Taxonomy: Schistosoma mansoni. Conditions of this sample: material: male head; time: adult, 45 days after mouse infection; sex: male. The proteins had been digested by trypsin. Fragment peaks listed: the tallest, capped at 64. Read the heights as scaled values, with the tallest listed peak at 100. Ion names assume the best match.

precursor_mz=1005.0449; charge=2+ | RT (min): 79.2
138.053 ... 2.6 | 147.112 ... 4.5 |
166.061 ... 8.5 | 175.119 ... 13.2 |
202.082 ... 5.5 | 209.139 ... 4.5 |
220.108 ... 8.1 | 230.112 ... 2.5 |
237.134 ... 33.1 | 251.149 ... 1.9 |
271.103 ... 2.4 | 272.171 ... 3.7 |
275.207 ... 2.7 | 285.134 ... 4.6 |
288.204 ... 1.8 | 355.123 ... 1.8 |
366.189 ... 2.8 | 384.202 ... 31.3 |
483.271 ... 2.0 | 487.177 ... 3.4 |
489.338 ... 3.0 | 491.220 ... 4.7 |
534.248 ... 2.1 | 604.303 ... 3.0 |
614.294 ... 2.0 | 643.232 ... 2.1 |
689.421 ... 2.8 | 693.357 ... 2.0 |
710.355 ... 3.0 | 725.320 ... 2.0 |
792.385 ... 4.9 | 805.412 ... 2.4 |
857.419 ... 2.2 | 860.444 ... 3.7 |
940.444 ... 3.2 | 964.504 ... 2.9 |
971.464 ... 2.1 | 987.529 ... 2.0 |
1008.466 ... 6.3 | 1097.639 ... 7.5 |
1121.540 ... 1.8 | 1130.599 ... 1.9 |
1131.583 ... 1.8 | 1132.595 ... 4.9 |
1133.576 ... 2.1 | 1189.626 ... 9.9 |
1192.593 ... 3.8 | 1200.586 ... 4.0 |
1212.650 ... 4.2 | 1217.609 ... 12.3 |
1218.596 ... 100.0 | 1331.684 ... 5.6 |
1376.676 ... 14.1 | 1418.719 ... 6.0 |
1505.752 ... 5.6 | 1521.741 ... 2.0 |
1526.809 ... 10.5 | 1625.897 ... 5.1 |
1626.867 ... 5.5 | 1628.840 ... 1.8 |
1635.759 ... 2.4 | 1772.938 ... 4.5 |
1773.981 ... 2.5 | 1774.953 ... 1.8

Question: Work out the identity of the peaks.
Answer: y1 +K at 147.112, y2 +K at 275.207, y4 +TL at 489.338, y6 +AE at 689.421, y10 at 1097.639, y11 +D at 1212.650, y14 +SNI at 1526.809, y15 +V at 1625.897, y16 +F at 1772.938, b2 +VH at 237.134, b3 +F at 384.202, b4 +V at 483.271, b11++ at 604.303, b3-H2O at 366.189, a2 at 209.139

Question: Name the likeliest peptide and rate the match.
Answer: VHFVSNIDGTHIAETLKK
Chance of being right: 0.99

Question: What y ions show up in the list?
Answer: y1, y2, y4, y6, y10, y11, y14, y15 and y16.

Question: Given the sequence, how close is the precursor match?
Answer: The error is +0.5 ppm, given a calculated m/z of 1005.0444.

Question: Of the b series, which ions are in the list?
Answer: b2, b3, b4 and b11.